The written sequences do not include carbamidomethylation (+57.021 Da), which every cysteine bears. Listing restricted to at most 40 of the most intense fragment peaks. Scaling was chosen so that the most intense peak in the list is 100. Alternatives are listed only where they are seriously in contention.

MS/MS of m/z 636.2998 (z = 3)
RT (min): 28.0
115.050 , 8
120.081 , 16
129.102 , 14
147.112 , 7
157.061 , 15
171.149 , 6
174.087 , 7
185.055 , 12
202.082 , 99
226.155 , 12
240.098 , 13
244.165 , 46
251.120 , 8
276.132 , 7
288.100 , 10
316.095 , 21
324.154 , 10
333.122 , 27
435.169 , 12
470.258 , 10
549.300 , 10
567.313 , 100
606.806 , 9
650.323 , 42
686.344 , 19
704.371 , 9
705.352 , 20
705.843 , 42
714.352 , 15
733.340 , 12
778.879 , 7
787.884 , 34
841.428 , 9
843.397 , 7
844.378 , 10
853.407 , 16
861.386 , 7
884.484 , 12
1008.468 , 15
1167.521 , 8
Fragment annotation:
147.112	y1 +K
244.165	y2 +P
470.258	y4 +PE
567.313	y5 +P
704.371	y6 +H
841.428	y7 +H
606.806	y11²⁺
650.323	y12²⁺ +S
714.352	y13²⁺ +Q
787.884	y14²⁺ +F
853.407	y15²⁺ +M
202.082	b2 +SN
333.122	b3 +M
129.102	y1-H2O
226.155	y2-H2O
549.300	y5-H2O
705.352	y13-H2O²⁺
705.843	y13-NH3²⁺
778.879	y14-H2O²⁺
185.055	b2-NH3
316.095	b3-NH3
174.087	a2
276.132	int FQ
324.154	int PPE
120.081	Imm-F
Candidate: SNMFQSSGVQHHPPEPK [0.99]
Mods: none; Formula: C82H123N25O26S; Matched intensity: 79%; Observed mass: 1905.878 Da; Order not shown by the fragments: S1-N2, S7-Q10, P14-E15

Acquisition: Sample: Homo sapiens. Peptides were fragmented with HCD.